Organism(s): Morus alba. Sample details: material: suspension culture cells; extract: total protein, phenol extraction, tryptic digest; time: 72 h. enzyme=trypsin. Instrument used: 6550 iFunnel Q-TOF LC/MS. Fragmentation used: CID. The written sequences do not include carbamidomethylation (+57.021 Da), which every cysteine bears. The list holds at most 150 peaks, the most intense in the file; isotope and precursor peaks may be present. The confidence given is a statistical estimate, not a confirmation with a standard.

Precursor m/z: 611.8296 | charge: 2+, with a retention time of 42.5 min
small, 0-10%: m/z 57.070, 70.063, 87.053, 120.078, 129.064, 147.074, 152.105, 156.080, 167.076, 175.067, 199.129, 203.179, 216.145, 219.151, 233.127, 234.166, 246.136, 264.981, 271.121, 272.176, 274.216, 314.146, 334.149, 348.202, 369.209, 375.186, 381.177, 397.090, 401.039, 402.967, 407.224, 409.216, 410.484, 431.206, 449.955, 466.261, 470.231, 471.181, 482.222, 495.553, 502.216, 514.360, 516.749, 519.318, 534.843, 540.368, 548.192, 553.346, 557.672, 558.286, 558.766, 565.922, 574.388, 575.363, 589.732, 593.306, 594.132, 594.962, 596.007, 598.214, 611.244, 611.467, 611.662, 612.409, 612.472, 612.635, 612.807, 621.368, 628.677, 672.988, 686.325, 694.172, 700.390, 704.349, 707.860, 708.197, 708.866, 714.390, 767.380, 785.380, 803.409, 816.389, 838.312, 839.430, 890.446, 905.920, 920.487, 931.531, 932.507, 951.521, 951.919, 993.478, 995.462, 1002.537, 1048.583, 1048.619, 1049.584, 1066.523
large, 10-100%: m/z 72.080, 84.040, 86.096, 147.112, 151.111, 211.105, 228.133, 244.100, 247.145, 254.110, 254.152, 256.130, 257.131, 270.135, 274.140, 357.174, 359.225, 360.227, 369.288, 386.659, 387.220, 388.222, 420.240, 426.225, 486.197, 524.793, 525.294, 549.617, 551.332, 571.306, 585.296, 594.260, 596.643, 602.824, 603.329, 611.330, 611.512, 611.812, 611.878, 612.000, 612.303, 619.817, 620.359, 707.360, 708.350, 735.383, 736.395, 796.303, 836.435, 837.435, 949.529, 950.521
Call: SSVLTDTVSSVK
Posterior probability: 99%
Also possible: none in contention
Modified residues: none
Formula: C51H91N13O21
Calculated mass: 1221.6452 Da
Share of listed intensity explained: 37%
Bond coverage: 9 of 11
Protein match: Phospholipase-like protein (L484_008367, W9SLU2)
Location: 430-441
Observed mass: 1221.645 Da
Residues the ladder does not order: S10-V11
Peaks accounted for:
| m/z | ion |
|---|---|
| 72.080 | immonium V |
| 86.096 | immonium L/I |
| 147.074 | a2+ |
| 147.112 | y1+ |
| 175.067 | b2+ |
| 256.130 | b3-H2O+ |
| 257.131 | b3-H2O+ 13C |
| 274.140 | b3+ |
| 359.225 | a4+ |
| 369.209 | b4-H2O+ |
| 375.186 | int TVSS |
| 387.220 | b4+ |
| 420.240 | y4+ |
| 466.261 | y9-H2O++ |
| 519.318 | y5+ |
| 524.793 | y10++ |
| 525.294 | y10++ 13C |
| 585.296 | b6-H2O+ |
| 602.824 | precursor-H2O++ |
| 603.329 | precursor-H2O++ 13C |
| 620.359 | y6+ |
| 686.325 | b7-H2O+ |
| 704.349 | b7+ |
| 735.383 | y7+ |
| 803.409 | b8+ |
| 836.435 | y8+ |
| 837.435 | y8+ 13C |
| 890.446 | b9+ |
| 932.507 | y9-NH3+ |
| 949.529 | y9+ |
| 1048.583 | y10+ |
| 1049.584 | y10+ 13C |